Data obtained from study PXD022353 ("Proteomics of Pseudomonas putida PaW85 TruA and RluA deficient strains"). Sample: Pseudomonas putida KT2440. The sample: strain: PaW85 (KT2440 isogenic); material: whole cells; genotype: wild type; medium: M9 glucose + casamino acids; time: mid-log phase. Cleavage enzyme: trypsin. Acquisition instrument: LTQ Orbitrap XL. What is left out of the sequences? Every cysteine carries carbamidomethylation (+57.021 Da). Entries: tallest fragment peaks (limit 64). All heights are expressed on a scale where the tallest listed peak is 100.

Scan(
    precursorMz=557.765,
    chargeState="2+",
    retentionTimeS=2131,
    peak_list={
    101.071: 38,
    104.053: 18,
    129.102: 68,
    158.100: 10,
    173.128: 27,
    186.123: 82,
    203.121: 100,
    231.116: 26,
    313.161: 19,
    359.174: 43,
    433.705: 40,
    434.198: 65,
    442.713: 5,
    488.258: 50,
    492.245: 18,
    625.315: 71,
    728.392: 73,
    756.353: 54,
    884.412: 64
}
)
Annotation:
488.258	y4
625.315	y5
313.161	y5++
756.353	y6
884.412	y7
442.713	y7++
492.245	y8++
231.116	b2
359.174	b3
434.198	y7-NH3++
203.121	a2
101.071	Q immonium
104.053	M immonium
Ranked matches:
1. MVQMHANQR	confident, 99%
Mods: none; Molecular formula: C44H75N17O13S2; Backbone bonds with an ion: 5 of 8; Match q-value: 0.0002; Observed mass: 1113.515 Da; Residues whose order the peaks leave open: A6-R9